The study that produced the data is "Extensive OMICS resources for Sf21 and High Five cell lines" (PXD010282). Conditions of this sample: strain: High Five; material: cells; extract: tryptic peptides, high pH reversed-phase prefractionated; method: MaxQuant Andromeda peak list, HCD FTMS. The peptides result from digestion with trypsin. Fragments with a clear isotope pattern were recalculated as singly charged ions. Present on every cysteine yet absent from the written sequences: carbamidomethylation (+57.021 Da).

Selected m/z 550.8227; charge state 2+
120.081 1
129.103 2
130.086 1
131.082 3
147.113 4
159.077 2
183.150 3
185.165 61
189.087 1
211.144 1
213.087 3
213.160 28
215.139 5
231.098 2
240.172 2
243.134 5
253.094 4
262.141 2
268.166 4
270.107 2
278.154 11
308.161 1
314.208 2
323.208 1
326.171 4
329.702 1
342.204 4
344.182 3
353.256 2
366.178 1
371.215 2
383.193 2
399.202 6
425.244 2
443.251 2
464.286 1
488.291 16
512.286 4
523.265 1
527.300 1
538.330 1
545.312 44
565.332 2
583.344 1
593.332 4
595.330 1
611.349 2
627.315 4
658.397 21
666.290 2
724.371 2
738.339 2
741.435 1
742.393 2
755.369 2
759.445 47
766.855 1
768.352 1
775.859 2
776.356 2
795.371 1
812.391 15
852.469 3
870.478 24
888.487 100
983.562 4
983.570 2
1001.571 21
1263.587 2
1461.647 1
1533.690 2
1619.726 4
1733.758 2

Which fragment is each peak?
y1 at 147.11, y2 at 278.15, y4 at 488.29, y5 at 545.31, y6 at 658.40, y6^2 at 329.70, y7 at 759.45, y8 at 888.49, y9 at 1001.57, b2 at 213.16, b3 at 342.20, b4 at 443.25, y1-H2O at 129.10, y1-NH3 at 130.09, y7-H2O at 741.44, y8-H2O at 870.48, y9-H2O at 983.56, b4-H2O at 425.24, b5-H2O at 538.33, a2 at 185.17, a3 at 314.21, int(PI-CO) at 183.15, int(PI) at 211.14, int(ET-H2O) at 213.09, int(TL) at 215.14, int(ET) at 231.10, int(LE) at 243.13, int(LGP) at 268.17, int(LET-H2O) at 326.17, int(LET) at 344.18

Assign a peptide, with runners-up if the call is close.
VLETLGPIMK (secure)

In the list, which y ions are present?
y1, y2, y4, y5, y6, y7, y8 and y9.

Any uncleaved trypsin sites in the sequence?
None.

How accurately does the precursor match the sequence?
Calculated m/z 550.8228 implies an error of -0.2 ppm.